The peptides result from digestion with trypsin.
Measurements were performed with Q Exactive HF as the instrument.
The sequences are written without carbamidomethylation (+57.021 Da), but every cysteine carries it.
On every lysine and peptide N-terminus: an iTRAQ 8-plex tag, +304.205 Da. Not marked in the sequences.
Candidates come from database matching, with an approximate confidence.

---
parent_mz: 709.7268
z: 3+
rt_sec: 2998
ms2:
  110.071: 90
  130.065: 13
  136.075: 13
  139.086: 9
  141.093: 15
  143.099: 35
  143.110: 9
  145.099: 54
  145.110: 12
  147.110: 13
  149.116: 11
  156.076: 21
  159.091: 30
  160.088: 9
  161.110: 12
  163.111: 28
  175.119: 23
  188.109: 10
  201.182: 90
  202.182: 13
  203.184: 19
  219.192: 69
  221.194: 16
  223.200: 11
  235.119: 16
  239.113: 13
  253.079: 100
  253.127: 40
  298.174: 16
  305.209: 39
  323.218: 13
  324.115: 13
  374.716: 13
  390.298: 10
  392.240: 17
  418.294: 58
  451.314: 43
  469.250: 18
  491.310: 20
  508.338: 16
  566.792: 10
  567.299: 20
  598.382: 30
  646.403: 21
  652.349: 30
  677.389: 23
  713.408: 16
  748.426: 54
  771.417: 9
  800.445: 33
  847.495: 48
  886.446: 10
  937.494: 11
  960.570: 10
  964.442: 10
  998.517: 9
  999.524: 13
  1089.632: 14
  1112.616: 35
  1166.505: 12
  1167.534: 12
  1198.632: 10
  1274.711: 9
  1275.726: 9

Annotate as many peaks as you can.
110.071 [imm H]; 159.091 [imm W]; 305.209 [tag ion]; 392.240 [b1]; 451.314 [y1]; 469.250 [y5^2+]; 491.310 [b2]; 598.382 [y2]; 677.389 [b3]; 713.408 [y3]; 748.426 [b4]; 800.445 [y4]; 847.495 [b5]; 937.494 [y5]; 960.570 [b6]; 1089.632 [b7]

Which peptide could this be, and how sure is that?
1) SVWAVIETHSDFK [99%]

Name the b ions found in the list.
b1, b2, b3, b4, b5, b6 and b7.

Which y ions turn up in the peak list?
y1, y2, y3, y4 and y5.

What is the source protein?
VWFA domain-containing protein (C7M84_015310, A0A423SR26), residues 270 to 282.